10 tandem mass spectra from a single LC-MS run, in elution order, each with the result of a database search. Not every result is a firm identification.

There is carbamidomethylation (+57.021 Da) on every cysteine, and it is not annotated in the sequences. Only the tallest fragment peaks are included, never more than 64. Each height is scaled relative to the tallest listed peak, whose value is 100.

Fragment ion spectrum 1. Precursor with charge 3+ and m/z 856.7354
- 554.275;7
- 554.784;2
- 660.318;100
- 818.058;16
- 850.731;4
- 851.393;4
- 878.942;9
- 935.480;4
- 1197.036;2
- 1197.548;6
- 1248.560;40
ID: DREGMAQVVFDPDRAETFAAADR at M+1 [low, 60%]; or something else [low, 40%]
Measured neutral mass: 2567.184 Da (M+1 peak)
Annotation: 660.318 y12^2; 1248.560 b11; 818.058 y22^3; 554.275 y10^2; 850.731 precursor-NH3^3; 1197.036 b22^2

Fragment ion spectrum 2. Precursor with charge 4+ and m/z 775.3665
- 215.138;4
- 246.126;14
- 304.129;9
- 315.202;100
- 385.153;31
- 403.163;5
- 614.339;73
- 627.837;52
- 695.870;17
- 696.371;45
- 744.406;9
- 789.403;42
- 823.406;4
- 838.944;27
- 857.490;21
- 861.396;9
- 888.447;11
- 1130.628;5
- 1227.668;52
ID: ELCIDTGDSDDTVVWHPGNRPLMGVTGR at M+1 [low, 60%]; or something else [low, 40%]
Measured neutral mass: 3097.437 Da (M+1 peak)
Annotation: 627.837 y12^2; 696.371 y13^2; 789.403 y14^2; 385.153 b3-H2O; 838.944 y15^2; 861.396 y24^3; 403.163 b3; 215.138 a2

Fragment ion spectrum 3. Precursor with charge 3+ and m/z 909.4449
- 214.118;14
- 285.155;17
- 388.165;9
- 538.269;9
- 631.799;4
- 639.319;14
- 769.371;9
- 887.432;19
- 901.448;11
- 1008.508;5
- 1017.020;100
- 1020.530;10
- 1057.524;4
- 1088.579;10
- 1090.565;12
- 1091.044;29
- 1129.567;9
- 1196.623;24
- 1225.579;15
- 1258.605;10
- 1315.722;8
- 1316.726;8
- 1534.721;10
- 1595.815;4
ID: VSDDQFPLADVQALGYHVHYHGQK at M+2 [low, 60%]; or something else [low, 40%]
Measured neutral mass: 2725.313 Da (M+2 peak)
Annotation: 1017.020 y18^2; 1225.579 y10; 1090.565 y19^2; 769.371 y6; 1008.508 y18-NH3^2

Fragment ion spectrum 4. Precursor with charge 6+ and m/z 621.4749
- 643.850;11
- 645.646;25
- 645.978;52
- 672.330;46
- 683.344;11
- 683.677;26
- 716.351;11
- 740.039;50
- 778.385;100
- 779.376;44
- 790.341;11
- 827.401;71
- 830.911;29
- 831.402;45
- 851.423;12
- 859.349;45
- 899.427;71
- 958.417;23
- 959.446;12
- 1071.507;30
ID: LVADWNKDEVAFDAVIHHGDSDQLRGVCQQVAK at M+3 [moderate, 80%]; or something else [very low, 20%]
Measured neutral mass: 3722.806 Da (M+3 peak)
Annotation: 778.385 y21^3; 899.427 y16^2; 827.401 y22^3; 645.978 y17^3+i; 740.039 y20^3; 779.376 b14-NH3^2; 1071.507 b9; 830.911 y15^2; 683.677 y18^3+i; 645.646 y17^3; 959.446 y17-NH3^2; 643.850 y11^2; 716.351 y19^3; 683.344 y18^3

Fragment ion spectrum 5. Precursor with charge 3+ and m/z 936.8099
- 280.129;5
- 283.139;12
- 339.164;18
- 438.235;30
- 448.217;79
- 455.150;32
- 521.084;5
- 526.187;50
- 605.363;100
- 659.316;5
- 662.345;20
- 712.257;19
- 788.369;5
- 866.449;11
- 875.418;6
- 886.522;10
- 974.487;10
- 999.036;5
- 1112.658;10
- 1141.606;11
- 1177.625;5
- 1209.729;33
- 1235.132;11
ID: AN[Ammonia-loss]NGDAWVQASGKDMAPPQISAEVLKK [very low, 20%]; or ANN[Ammonia-loss]GDAWVQASGKDMAPPQISAEVLKK [very low, 20%]; or something else [low, 60%]
The site of the modification is ambiguous.
Measured neutral mass: 2807.408 Da
Annotation, taking the likeliest candidate: 605.363 y11^2; 526.187 b6; 1209.729 y11; 455.150 b5; 712.257 b7; 1235.132 y23^2; 1112.658 y10; 1177.625 y22^2

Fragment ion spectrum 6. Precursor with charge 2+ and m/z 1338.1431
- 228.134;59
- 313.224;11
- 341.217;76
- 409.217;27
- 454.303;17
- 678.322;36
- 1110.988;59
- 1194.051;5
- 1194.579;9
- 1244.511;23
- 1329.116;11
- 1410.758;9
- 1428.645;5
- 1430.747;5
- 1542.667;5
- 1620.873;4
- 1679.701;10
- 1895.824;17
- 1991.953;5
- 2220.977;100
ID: GAVLLPIDSEHNAIFQCMPGDYAR at M+1 [high, 90%]
Modifications: only the fixed ones; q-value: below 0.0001; From protein: 1-deoxy-D-xylulose 5-phosphate reductoisomerase (dxr, Q88MH4); Measured neutral mass: 2674.272 Da (M+1 peak); Order not shown by the fragments: G1-V3, P6-D8, S9-H11, A13-I14, F15-M18, P19-D21, Y22-R24
Annotation: 2220.977 y19; 341.217 b4; 1110.988 y19^2; 228.134 b3; 678.322 y6; 409.217 y3; 1244.511 y10; 454.303 b5; 1895.824 y16; 313.224 a4; 1329.116 precursor-NH3^2; 1542.667 y13; 1430.747 b14; 1428.645 y12

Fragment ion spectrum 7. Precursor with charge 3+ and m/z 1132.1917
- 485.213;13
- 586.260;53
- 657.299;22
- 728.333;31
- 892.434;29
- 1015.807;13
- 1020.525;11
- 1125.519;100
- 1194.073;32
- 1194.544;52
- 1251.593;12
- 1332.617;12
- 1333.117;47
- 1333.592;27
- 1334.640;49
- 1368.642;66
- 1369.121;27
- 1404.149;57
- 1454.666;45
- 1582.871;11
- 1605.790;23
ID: AFEHTAAYDGMIAN[Deamidated]YMGTIDQAKDTLSTEAR at M+2 [high, 85%]; or something else [very low, 15%]
Modifications: deamidation on N14; From protein: Bifunctional purine biosynthesis protein PurH (purH, Q88DK3); Measured neutral mass: 3393.553 Da (M+2 peak); Order not shown by the fragments: A1-H4, G10-M16, G17-I19, D20-A22, D24-R31
Annotation: 1125.519 precursor-H2O^3; 1368.642 y25^2; 1404.149 y26^2; 586.260 b5; 1334.640 y12; 1333.117 y24^2; 1454.666 y27^2; 1194.073 y22^2; 728.333 b7; 892.434 y8; 1605.790 y15; 657.299 b6; 485.213 b4; 1251.593 y23^2; 1020.525 y9

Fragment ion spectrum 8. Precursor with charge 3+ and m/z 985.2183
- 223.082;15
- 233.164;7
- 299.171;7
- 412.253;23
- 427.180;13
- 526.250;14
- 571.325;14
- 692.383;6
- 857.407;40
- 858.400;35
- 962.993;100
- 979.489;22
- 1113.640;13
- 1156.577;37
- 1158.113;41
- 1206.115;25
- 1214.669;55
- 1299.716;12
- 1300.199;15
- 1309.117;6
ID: IIQGILTDLQIDTSNLTPKPTSLITEK at M+1 [low, 60%]; or something else [low, 40%]
Measured neutral mass: 2952.633 Da (M+1 peak)
Annotation: 1214.669 y22^2; 1158.113 y21^2; 412.253 b4; 1113.640 y10; 1299.716 y24^2; 299.171 internal-IQG

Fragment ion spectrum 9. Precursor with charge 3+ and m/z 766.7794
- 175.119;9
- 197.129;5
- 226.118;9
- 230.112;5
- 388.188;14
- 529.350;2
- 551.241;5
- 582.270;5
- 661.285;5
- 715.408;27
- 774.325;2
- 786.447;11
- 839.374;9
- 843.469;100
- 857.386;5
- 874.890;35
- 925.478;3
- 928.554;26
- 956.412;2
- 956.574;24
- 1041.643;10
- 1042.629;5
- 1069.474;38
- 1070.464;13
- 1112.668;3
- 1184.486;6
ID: KLPVETFLIATQIGAGEALVAR at M+1 [high, 90%]
Modifications: none; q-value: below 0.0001; From protein: Taurine ABC transporter periplasmic binding subunit (tauA, Q88RA0); Measured neutral mass: 2297.316 Da (M+1 peak); Order not shown by the fragments: K1-L8, T11-I13, G16-E17, A18-A21
Annotation: 843.469 y9; 715.408 y7; 928.554 b8; 786.447 y8; 1041.643 b9; 175.119 y1; 197.129 internal-PV; 230.112 internal-TQ; 1112.668 b10; 529.350 y5

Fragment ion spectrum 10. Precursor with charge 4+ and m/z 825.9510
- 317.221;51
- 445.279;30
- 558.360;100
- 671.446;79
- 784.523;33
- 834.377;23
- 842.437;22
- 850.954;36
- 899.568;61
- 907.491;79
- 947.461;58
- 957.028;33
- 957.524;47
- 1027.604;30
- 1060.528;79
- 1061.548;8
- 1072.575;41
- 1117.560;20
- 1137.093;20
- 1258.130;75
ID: DAAQREYLLGLGADKVIVTEEQDLLLQIGK at M+2 [low, 50%]; or EAAQRDYLLGLGADKVIVTEEQDLLLQIGK at M+2 [low, 40%]
More than one peptide fits the precursor and some of the fragments.
Measured neutral mass: 3299.775 Da (M+2 peak)
Annotation, taking the likeliest candidate: 558.360 y5; 671.446 y6; 907.491 b17^2; 1060.528 b9; 1258.130 b23^2; 899.568 y8; 947.461 b8; 317.221 y3; 957.524 b18^2+i; 850.954 b16^2; 784.523 y7; 957.028 b18^2; 445.279 y4; 1027.604 y9; 834.377 b7; 842.437 b16-NH3^2; 1117.560 b10

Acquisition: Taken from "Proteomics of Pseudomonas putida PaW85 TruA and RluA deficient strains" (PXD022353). This sample is of Pseudomonas putida KT2440 origin. Sample details: strain: PaW85 (KT2440 isogenic); material: whole cells; genotype: rluA deletion; medium: M9 glucose + casamino acids; time: mid-log phase. Digestion protease: trypsin. Instrument = LTQ Orbitrap XL.